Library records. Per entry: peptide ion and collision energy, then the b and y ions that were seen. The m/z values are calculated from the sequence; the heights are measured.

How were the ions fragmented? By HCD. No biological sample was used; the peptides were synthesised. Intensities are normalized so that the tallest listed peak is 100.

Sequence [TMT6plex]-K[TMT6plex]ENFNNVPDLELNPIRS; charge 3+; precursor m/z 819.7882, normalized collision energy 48
	262.151	16 (y2)
	294.218	15 (b1²⁺)
	358.739	54 (b2²⁺)
	375.235	3 (y3)
	415.760	92 (b3²⁺)
	472.288	43 (y4)
	489.295	40 (b4²⁺)
	546.316	100 (b5²⁺)
	586.331	18 (y5)
	587.428	27 (b1)
	603.338	67 (b6²⁺)
	652.872	8 (b7²⁺)
	699.415	26 (y6)
	716.471	11 (b2)
	758.912	4 (b9²⁺)
	828.457	10 (y7)
	830.514	20 (b3)
	936.517	9 (b12²⁺)
	941.541	36 (y8)
	977.582	5 (b4)
	1056.568	7 (y9)
	1091.625	12 (b5)
	1153.621	20 (y10)
	1205.668	10 (b6)

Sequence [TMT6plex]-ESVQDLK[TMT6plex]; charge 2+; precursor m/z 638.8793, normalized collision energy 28
	359.213	33 (b1)
	376.276	23 (y1)
	446.245	16 (b2)
	489.360	100 (y2)
	545.313	18 (b3)
	604.387	15 (y3)
	673.372	14 (b4)
	732.445	16 (y4)
	788.399	72 (b5)
	831.514	8 (y5)
	901.483	10 (b6)
	918.546	20 (y6)

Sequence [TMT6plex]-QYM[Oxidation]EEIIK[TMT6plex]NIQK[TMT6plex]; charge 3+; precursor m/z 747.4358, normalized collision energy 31
	358.229	100 (b1)
	376.276	81 (y1)
	504.334	83 (y2)
	521.292	36 (b2)
	544.863	72 (y5²⁺)
	601.405	43 (y6²⁺)
	617.418	39 (y3)
	657.947	62 (y7²⁺)
	668.328	7 (b3)
	722.469	53 (y8²⁺)
	731.461	92 (y4)
	755.423	69 (b8²⁺)
	786.990	34 (y9²⁺)
	797.370	18 (b4)
	812.444	49 (b9²⁺)
	860.508	29 (y10²⁺)
	868.987	56 (b10²⁺)
	926.413	36 (b5)
	933.016	46 (b11²⁺)
	942.039	83 (y11²⁺)
	1039.497	24 (b6)
	1152.581	20 (b7)
	1201.803	7 (y6)

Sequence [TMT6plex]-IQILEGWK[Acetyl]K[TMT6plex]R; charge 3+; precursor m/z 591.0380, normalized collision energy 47
	175.119	45 (y1)
	266.692	2 (y2²⁺)
	343.254	49 (b1)
	351.745	2 (y3²⁺)
	444.784	2 (y4²⁺)
	471.313	100 (b2)
	473.295	19 (y5²⁺)
	532.377	2 (y2)
	584.397	46 (b3)
	594.359	3 (y7²⁺)
	650.901	2 (y8²⁺)
	697.481	17 (b4)
	702.482	2 (y3)
	714.930	4 (y9²⁺)
	798.997	2 (b9²⁺)
	826.524	8 (b5)
	883.545	8 (b6)
	888.562	2 (y4)
	945.583	10 (y5)
	1074.626	6 (y6)
	1187.710	8 (y7)
	1300.794	4 (y8)

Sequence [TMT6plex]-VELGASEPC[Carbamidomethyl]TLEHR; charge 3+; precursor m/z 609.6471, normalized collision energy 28
	175.119	10 (y1)
	312.178	20 (y2)
	328.180	2 (y5²⁺)
	329.239	4 (b1)
	408.195	4 (y6²⁺)
	441.220	12 (y3)
	456.721	100 (y7²⁺)
	458.281	12 (b2)
	521.243	1 (y8²⁺)
	554.305	11 (y4)
	564.759	2 (y9²⁺)
	571.365	16 (b3)
	628.387	36 (b4)
	655.352	22 (y5)
	699.424	45 (b5)
	786.456	29 (b6)
	815.383	16 (y6)
	912.436	68 (y7)
	915.498	48 (b7)
	1041.478	2 (y8)
	1128.510	2 (y9)

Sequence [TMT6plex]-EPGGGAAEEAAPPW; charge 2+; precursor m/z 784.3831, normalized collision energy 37
	205.097	7 (y1)
	302.150	82 (y2)
	359.213	22 (b1)
	399.203	100 (y3)
	456.266	1 (b2)
	470.240	1 (y4)
	513.287	2 (b3)
	570.308	3 (b4)
	627.330	5 (b5)
	698.367	14 (b6)
	769.404	10 (b7)
	898.447	9 (b8)
	1027.489	16 (b9)
	1098.526	20 (b10)
	1169.564	10 (b11)

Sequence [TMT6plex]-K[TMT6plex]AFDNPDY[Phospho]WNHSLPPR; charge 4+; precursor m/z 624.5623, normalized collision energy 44
	175.119	70 (y1)
	272.172	21 (y2)
	294.218	10 (b1²⁺)
	329.736	12 (b2²⁺)
	353.703	6 (y6²⁺)
	369.224	75 (y3)
	403.270	10 (b3²⁺)
	417.189	2 (y9³⁺)
	460.784	100 (b4²⁺)
	482.309	33 (y4)
	517.805	62 (b5²⁺)
	566.332	8 (b6²⁺)
	569.341	55 (y5)
	587.428	7 (b1)
	623.845	84 (b7²⁺)
	658.465	3 (b2)
	706.399	16 (y6)
	745.360	10 (b8²⁺)
	820.442	8 (y7)
	920.561	8 (b4)
	1006.522	2 (y8)
	1034.604	6 (b5)

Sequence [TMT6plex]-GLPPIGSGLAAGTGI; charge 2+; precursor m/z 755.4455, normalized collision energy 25
	132.102	2 (y1)
	189.123	22 (y2)
	290.171	26 (y3)
	347.193	28 (y4)
	400.276	100 (b2)
	418.230	50 (y5)
	489.267	26 (y6)
	497.328	11 (b3)
	659.372	7 (y8)
	707.465	76 (b5)
	764.487	20 (b6)
	803.426	9 (y10)
	851.519	15 (b7)
	908.540	35 (b8)
	1021.624	54 (b9)
	1092.661	85 (b10)
	1110.615	22 (y13)
	1163.699	61 (b11)
	1220.720	17 (b12)

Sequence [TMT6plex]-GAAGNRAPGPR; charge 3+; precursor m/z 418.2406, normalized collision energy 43
	175.119	87 (y1)
	272.172	19 (y2)
	287.192	14 (b1)
	329.193	17 (y3)
	358.229	41 (b2)
	378.719	38 (b6²⁺)
	426.246	100 (y4)
	429.266	55 (b3)
	486.287	22 (b4)
	491.275	36 (b9²⁺)
	497.283	29 (y5)
	600.330	17 (b5)

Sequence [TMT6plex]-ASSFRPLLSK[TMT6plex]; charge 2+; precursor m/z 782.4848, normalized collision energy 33
	301.207	26 (b1)
	376.276	51 (y1)
	388.239	14 (b2)
	463.308	32 (y2)
	471.819	6 (y6²⁺)
	475.271	12 (b3)
	545.353	11 (y7²⁺)
	551.335	8 (b8²⁺)
	576.392	10 (y3)
	588.869	5 (y8²⁺)
	594.851	12 (b9²⁺)
	622.340	9 (b4)
	632.385	9 (y9²⁺)
	778.441	67 (b5)
	786.529	100 (y5)
	1089.698	6 (y7)
	1101.662	8 (b8)
	1176.730	11 (y8)
	1188.694	9 (b9)
	1263.762	14 (y9)

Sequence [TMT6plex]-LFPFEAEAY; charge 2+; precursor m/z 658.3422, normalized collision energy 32
	182.081	28 (y1)
	253.118	20 (y2)
	343.254	9 (b1)
	490.323	66 (b2)
	587.375	3 (b3)
	734.444	59 (b4)
	863.486	100 (b5)
	934.524	54 (b6)
	1063.566	42 (b7)
	1134.603	8 (b8)

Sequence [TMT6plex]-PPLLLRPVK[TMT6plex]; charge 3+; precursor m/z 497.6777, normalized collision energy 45
	286.702	4 (y3²⁺)
	327.223	16 (b1)
	364.753	2 (y4²⁺)
	376.276	80 (y1)
	424.276	4 (b2)
	460.318	5 (b6²⁺)
	475.344	28 (y2)
	477.837	2 (y6²⁺)
	508.845	1 (b7²⁺)
	534.379	6 (y7²⁺)
	537.360	83 (b3)
	558.379	2 (b8²⁺)
	572.397	100 (y3)
	582.905	16 (y8²⁺)
	650.444	54 (b4)
	728.498	3 (y4)
	763.528	12 (b5)
	841.582	4 (y5)
	954.666	4 (y6)
	1067.750	3 (y7)
	1164.803	25 (y8)